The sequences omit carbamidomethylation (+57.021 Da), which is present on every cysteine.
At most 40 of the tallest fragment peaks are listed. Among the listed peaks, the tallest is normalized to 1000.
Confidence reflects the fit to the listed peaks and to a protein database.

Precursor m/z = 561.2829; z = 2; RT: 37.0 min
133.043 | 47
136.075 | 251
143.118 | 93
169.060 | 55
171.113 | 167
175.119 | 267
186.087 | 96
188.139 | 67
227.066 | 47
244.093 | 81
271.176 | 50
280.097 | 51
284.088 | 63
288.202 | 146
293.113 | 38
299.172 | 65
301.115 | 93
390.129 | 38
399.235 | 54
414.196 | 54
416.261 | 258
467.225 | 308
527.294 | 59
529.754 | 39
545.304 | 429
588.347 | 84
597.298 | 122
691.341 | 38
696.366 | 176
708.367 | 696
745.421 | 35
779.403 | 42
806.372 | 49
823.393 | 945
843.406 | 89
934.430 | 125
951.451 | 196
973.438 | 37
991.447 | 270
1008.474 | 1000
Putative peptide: LGQDYEQLR
Chance of being right: 99%
Formula: C48H76N14O17
Calculated monoisotopic mass: 1120.5513 Da
Backbone bonds with an ion: 8 of 8
Taxon: Homo sapiens
Neutral mass: 1120.551 Da
Specificity: one end was not made by the enzyme
Order not fixed by the main ion series: none
Labelled peaks:
m/z 175.119: y1
m/z 288.202: y2
m/z 416.261: y3
m/z 545.304: y4
m/z 708.367: y5
m/z 823.393: y6
m/z 951.451: y7
m/z 1008.474: y8
m/z 171.113: b2
m/z 299.172: b3
m/z 414.196: b4
m/z 399.235: y3-NH3
m/z 527.294: y4-H2O
m/z 691.341: y5-NH3
m/z 806.372: y6-NH3
m/z 934.430: y7-NH3
m/z 467.225: y7-H2O++
m/z 991.447: y8-NH3
m/z 143.118: a2
m/z 271.176: a3
m/z 186.087: GQ internal
m/z 244.093: QD internal
m/z 293.113: YE internal
m/z 301.115: GQD internal
m/z 136.075: immonium Y

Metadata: The sample derives from Homo sapiens. The sample: material: L-PRF conditioned medium; extract: conditioned medium, 3 kDa ultrafiltration. Proteolytic enzyme: trypsin. Run on LTQ Orbitrap Elite, fragmented with HCD.